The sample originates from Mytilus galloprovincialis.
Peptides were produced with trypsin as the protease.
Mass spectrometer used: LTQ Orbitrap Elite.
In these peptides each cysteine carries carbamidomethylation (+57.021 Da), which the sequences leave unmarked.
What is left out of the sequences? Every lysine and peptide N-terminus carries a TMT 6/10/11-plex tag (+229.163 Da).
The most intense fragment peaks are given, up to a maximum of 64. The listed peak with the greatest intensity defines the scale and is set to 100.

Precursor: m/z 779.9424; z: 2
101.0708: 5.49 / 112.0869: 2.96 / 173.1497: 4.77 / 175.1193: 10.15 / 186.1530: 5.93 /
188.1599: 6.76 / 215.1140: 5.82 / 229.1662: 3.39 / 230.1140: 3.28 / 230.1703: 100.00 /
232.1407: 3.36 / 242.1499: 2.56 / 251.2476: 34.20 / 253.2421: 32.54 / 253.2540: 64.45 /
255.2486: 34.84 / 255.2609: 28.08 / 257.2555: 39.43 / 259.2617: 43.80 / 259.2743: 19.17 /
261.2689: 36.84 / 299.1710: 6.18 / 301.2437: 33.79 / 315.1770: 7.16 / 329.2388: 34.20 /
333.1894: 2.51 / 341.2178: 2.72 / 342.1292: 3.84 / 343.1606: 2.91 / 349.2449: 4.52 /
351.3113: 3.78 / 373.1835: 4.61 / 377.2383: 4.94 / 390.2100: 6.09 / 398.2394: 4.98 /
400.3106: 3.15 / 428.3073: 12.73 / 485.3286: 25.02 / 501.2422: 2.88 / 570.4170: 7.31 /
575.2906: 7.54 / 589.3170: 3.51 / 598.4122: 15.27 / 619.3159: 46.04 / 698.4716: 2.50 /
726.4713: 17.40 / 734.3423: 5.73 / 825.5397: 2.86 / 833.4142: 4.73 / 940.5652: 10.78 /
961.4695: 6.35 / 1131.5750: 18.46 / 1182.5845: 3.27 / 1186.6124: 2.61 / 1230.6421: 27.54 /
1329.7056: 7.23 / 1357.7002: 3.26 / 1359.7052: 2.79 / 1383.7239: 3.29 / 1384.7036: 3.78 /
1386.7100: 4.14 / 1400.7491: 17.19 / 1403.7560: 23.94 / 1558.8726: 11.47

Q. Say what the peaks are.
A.
m/z 175.1193: y1 +R
m/z 232.1407: y2 +G
m/z 333.1894: y3 +T
m/z 390.2100: y4 +G
m/z 619.3159: y6 +TQ
m/z 734.3423: y7 +D
m/z 833.4142: y8 +V
m/z 961.4695: y9 +Q
m/z 1131.5750: y11 +GI
m/z 1230.6421: y12 +V
m/z 329.2388: b1 +V
m/z 428.3073: b2 +V
m/z 485.3286: b3 +G
m/z 598.4122: b4 +I
m/z 726.4713: b5 +Q
m/z 825.5397: b6 +V
m/z 940.5652: b7 +D
m/z 215.1140: y2-17
m/z 315.1770: y3-18
m/z 373.1835: y4-17
m/z 501.2422: y5-17
m/z 301.2437: a1
m/z 400.3106: a2
m/z 570.4170: a4
m/z 698.4716: a5
m/z 1558.8726: parent
m/z 299.1710: int(GIQ)
m/z 341.2178: int(IQV)
m/z 343.1606: int(QVD)
m/z 398.2394: int(VGIQ)
m/z 101.0708: immonium Q
m/z 112.0869: immonium R-17
m/z 230.1703: intact tag

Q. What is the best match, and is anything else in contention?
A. {"VVGIQVDTQGTGR": "confident, 99%"}

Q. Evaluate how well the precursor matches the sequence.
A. The error is +1.6 ppm relative to the theoretical m/z of 779.9412.

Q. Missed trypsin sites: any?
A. Zero.

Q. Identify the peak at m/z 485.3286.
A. The peak at m/z 485.3286 comes from b3, that is, the first 3 residues (VVG), charge 1+.